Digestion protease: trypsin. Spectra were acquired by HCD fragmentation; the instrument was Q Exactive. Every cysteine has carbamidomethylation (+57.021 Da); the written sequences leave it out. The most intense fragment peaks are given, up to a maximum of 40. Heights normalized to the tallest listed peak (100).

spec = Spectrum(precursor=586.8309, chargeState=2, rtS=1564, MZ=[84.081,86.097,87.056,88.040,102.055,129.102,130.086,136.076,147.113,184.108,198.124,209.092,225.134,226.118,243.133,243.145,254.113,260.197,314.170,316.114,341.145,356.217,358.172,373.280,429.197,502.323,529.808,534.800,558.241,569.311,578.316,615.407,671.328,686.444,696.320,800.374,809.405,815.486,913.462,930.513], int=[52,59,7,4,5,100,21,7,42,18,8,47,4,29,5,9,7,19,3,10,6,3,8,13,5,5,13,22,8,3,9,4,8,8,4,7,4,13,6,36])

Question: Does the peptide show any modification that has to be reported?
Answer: Modifications to report: none.

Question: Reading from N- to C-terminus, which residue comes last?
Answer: The residue is lysine (K).

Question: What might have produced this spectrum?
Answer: KNDELEIALK [90%]; KNDELEAILK [10%]
The order of two neighbouring residues is in doubt.

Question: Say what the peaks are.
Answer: {"y1-H2O": 129.102, "Imm-L/I": 86.097, "Imm-K-NH3": 84.081, "y1": 147.113, "y8": 930.513, "b2-NH3": 226.118, "y1-NH3": 130.086, "y2": 260.197, "y7": 815.486, "precursor-NH3^2": 578.316, "b2": 243.145, "y6": 686.444, "b3": 358.172, "Imm-N": 87.056, "b3-NH3": 341.145, "b8": 913.462, "int. EL": 243.133, "Imm-E": 102.055, "Imm-D": 88.040, "b2-H2O": 225.134, "int. EIA": 314.170, "int. LEI": 356.217}

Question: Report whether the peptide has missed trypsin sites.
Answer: 1; cleavage was missed after K1.

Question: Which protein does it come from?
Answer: Oxygen sensor histidine kinase NreB (degS, L7VP30, Thermoclostridium stercorarium), residues 58 to 67.

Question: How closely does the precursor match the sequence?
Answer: Error in ppm: +2.0 (calculated m/z 586.8297).